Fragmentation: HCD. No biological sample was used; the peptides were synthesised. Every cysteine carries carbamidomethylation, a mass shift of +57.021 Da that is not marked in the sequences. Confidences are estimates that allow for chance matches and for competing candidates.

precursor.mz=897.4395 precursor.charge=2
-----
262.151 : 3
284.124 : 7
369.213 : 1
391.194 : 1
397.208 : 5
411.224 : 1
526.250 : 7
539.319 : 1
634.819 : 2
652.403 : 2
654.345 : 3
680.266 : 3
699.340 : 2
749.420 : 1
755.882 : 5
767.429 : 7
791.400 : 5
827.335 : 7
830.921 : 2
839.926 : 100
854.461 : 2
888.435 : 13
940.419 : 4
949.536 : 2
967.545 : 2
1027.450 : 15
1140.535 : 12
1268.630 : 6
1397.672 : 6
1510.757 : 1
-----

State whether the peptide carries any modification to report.
No, nothing to report.

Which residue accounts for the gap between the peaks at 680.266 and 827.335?
Measured gap 147.069 versus residue mass 147.068: a match to phenylalanine (F).

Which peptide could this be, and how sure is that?
DPALEKLSLFCEESR, 99%

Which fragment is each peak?
262.151 y2, 391.194 y3, 680.266 y5, 827.335 y6, 940.419 y7, 1027.450 y8, 1140.535 y9, 1268.630 y10, 634.819 y10(2+), 1397.672 y11, 699.340 y11(2+), 1510.757 y12, 755.882 y12(2+), 791.400 y13(2+), 839.926 y14(2+), 284.124 b3, 397.208 b4, 526.250 b5, 654.345 b6, 767.429 b7, 854.461 b8, 967.545 b9, 830.921 y14-H2O(2+), 749.420 b7-H2O, 949.536 b9-H2O, 369.213 a4, 888.435 parent-H2O(2+), 411.224 internal PALE, 539.319 internal PALEK, 652.403 internal PALEKL

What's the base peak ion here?
Peak at m/z 839.926, assigned y14(2+): the last 14 residues (PALEKLSLFCEESR), charge 2+.

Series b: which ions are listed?
b3, b4, b5, b6, b7, b8 and b9.